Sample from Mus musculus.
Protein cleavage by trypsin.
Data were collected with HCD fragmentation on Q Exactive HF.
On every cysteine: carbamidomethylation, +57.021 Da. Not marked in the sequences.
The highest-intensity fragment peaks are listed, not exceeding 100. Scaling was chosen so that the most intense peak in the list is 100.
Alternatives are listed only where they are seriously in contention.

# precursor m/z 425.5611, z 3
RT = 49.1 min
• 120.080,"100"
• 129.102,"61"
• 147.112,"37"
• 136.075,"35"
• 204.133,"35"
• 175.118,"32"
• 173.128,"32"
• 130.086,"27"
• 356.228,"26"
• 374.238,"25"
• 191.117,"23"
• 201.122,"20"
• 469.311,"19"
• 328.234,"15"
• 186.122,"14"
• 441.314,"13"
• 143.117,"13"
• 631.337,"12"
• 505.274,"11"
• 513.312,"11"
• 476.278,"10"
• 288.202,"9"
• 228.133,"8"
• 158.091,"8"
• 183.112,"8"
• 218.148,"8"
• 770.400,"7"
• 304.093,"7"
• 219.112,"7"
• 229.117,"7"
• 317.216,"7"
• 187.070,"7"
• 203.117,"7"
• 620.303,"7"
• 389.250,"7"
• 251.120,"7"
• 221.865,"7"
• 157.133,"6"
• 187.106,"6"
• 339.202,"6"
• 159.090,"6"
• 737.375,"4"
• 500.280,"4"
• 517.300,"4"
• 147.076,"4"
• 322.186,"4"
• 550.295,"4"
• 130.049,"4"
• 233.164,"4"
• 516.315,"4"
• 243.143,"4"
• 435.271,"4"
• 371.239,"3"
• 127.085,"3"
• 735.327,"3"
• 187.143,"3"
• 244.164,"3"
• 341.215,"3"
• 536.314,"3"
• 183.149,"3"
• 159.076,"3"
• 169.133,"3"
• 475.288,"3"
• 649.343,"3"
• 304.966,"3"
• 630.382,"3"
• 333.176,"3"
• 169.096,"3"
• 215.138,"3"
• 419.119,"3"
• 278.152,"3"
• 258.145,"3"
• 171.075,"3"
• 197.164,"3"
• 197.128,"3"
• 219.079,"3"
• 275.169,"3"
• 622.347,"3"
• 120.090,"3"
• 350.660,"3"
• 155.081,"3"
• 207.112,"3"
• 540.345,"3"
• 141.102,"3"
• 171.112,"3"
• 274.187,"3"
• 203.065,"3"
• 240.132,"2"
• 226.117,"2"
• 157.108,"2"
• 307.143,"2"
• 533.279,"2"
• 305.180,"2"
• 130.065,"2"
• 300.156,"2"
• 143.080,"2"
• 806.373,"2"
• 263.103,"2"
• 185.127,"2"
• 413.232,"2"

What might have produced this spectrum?
KGGILADDMGLGK (prob. 0.99)

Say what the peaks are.
129.102 is y1-H2O, 130.086 is y1-NH3, 147.112 is y1, 169.096 is b2-NH3, 186.122 is b2, 187.106 is y2-NH3, 204.133 is y2, 226.117 is b3-NH3, 228.133 is GGI internal, 243.143 is b3, 300.156 is LAD internal, 304.093 is DMG internal, 317.216 is y3, 328.234 is a4, 339.202 is b4-NH3, 341.215 is GGIL internal, 356.228 is b4, 374.238 is y4, 419.119 is DDMG internal, 441.314 is a5, 469.311 is b5, 505.274 is y5, 540.345 is b6, 620.303 is y6, 735.327 is y7, 770.400 is b8, 806.373 is y8

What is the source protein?
DNA excision repair protein ERCC-6-like (Ercc6l, Q8BHK9), residues 117 to 129.

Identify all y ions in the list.
y1, y2, y3, y4, y5, y6, y7 and y8.

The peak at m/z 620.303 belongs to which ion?
The ion observed at m/z 620.303 is y6. It represents the last 6 residues (DMGLGK), charge 1+.

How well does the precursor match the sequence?
The expected m/z is 425.5640, making the error -6.7 ppm.